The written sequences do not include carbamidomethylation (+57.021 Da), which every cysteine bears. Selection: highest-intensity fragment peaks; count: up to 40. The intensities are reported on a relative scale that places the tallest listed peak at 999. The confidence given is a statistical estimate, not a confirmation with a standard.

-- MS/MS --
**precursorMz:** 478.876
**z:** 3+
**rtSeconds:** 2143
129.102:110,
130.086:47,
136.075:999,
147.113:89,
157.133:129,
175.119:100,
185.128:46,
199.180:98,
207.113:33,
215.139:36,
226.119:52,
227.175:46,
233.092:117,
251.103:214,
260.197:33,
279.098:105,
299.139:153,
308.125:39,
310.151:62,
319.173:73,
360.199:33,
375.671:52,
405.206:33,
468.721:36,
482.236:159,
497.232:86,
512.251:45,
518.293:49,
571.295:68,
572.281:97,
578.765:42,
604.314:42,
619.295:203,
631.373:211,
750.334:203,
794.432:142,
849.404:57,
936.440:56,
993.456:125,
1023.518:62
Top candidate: YDYGSVMHYGSR, firm, 99%
Modified residues: none
Intensity explained: 60%
Bonds covered: 9 of 11
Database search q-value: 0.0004
Observed mass: 1433.606 Da
Order taken from the database: Y1-D2, G10-S11
Fragment annotation: 136.075 is Y immonium, 175.119 is y1, 251.103 is a2, 279.098 is b2, 308.125 is int(YGS), 310.151 is y5^2+, 319.173 is y3, 375.671 is y6^2+, 468.721 is y8^2+, 482.236 is y4, 497.232 is y9^2+, 578.765 is y10^2+, 619.295 is y5, 750.334 is y6, 849.404 is y7, 936.440 is y8, 993.456 is y9

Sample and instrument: Sample conditions: organism: Meandrina meandrites; material: coral nubbin (tissue with skeleton). Digestion was done with trypsin. Run on Orbitrap Fusion Lumos.